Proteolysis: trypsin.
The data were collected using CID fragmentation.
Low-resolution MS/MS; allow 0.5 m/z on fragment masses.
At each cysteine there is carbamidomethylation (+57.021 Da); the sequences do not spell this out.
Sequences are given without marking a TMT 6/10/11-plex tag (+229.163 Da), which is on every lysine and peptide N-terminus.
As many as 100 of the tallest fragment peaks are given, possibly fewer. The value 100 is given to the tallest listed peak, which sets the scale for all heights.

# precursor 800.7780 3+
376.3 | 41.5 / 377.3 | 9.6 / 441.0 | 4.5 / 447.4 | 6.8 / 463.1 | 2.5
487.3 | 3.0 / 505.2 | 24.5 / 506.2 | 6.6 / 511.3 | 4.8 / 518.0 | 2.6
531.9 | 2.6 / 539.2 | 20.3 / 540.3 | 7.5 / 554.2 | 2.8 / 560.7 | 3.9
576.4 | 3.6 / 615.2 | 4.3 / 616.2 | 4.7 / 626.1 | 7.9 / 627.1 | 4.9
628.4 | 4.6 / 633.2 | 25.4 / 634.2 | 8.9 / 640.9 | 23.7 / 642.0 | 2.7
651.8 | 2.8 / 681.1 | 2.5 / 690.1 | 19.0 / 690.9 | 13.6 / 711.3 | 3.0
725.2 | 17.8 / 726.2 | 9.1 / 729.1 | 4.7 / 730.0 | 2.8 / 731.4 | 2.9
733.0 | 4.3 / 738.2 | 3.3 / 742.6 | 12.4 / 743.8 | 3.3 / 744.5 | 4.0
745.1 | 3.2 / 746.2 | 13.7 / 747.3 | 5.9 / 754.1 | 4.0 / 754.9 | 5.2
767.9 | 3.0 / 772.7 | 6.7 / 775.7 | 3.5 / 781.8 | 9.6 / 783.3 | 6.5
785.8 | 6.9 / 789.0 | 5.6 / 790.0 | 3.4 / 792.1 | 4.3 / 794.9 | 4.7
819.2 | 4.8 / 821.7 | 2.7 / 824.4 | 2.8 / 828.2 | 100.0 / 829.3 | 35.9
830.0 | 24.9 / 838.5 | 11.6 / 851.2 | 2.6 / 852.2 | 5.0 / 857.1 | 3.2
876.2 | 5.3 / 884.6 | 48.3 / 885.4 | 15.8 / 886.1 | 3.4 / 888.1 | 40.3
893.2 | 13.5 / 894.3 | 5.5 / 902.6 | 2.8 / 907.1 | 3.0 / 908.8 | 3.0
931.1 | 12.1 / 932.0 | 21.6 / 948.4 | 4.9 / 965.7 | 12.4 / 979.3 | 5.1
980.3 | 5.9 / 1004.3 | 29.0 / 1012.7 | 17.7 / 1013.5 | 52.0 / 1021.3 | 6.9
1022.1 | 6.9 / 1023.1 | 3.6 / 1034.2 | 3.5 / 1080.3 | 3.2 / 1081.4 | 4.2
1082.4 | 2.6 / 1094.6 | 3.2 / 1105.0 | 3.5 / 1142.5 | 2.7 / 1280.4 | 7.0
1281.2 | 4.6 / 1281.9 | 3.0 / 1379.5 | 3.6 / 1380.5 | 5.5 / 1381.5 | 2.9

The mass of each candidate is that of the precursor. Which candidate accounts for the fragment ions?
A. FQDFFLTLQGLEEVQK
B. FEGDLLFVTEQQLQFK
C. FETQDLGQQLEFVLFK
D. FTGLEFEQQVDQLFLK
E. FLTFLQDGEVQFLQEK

Candidate E: FLTFLQDGEVQFLQEK. The b and y ion matches total 6 for A, 8 for B, 9 for C, 3 for D and 18 for E.

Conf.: 0.99
Annotation: 828.2 = b12^2, 1013.5 = b15^2, 884.6 = b13^2, 376.3 = y1, 633.2 = y3, 505.2 = y2, 640.9 = b9^2, 690.1 = b10^2, 1012.7 = y15^2, 746.2 = y4, 893.2 = y5, 377.3 = y1 isotope, 634.2 = y3 isotope, 1280.4 = b9, 506.2 = y2 isotope, 747.3 = y4 isotope, 894.3 = y5 isotope, 979.3 = b6, 738.2 = b4, 1094.6 = b7, 711.3 = y10^2